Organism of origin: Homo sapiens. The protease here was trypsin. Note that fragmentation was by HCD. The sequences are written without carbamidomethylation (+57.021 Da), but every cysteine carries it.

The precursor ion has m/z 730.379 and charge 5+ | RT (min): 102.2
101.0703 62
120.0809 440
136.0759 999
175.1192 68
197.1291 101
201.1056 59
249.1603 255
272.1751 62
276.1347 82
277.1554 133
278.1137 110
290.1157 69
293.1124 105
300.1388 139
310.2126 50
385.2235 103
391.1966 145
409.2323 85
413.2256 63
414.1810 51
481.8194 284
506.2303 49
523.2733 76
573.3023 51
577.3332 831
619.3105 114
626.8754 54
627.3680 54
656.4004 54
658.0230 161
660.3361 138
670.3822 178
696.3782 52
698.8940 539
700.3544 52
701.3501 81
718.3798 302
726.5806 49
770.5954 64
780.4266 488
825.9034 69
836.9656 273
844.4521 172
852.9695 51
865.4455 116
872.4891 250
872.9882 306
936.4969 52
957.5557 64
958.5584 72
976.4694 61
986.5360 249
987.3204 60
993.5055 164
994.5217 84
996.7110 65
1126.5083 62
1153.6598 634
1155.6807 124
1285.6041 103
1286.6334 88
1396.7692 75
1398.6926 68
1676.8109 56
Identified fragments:
m/z 175.1192: y1 +R
m/z 409.2323: y3 +PH
m/z 523.2733: y4 +N
m/z 660.3361: y5 +H
m/z 844.4521: y7 +LA
m/z 1153.6598: y10 +PVL
m/z 577.3332: y10^2+
m/z 385.2235: y10^3+
m/z 626.8754: y11^2+ +V
m/z 670.3822: y12^2+ +S
m/z 1396.7692: y13 +G
m/z 698.8940: y13^2+
m/z 780.4266: y14^2+ +Y
m/z 836.9656: y15^2+ +L
m/z 872.4891: y16^2+ +A
m/z 986.5360: y18^2+ +PM
m/z 658.0230: y18^3+
m/z 277.1554: b2 +LY
m/z 391.1966: b3 +N
m/z 619.3105: b5 +LD
m/z 718.3798: b6 +V
m/z 865.4455: b7 +F
m/z 993.5055: b8 +Q
m/z 1285.6041: b10 +YE
m/z 1398.6926: b11 +L
m/z 701.3501: b6-NH3
m/z 976.4694: b8-NH3
m/z 249.1603: a2
m/z 726.5806: parent-H2O^5+
m/z 197.1291: internal-VP
m/z 276.1347: internal-FQ
m/z 278.1137: internal-YN
m/z 293.1124: internal-YE
m/z 300.1388: internal-PMA
m/z 310.2126: internal-PVL
m/z 414.1810: internal-NPMA
m/z 101.0703: imm Q
m/z 120.0809: imm F
m/z 136.0759: imm Y
m/z 872.9882: y16^2+ isotope
Call: LYNLDVFQYELYNPMALYGSVPVLLAHNPHR with an M+1 precursor
Confidence in the match: probable
Modified residues: none
Chemical formula: C171H252N42O45S
Theoretical neutral mass: 3645.8442 Da
Backbone bonds with an ion: 21 of 30
Protein match: Neutral alpha-glucosidase AB (GANAB, Q14697)
Protein positions: 279-309
Species: Homo sapiens
Measured neutral mass: 3646.859 Da (M+1 peak)
Stretches of unproven order: L1-Y2, L4-D5, Y9-E10, Y12-N13, P14-M15, P22-L24, L25-A26, P29-H30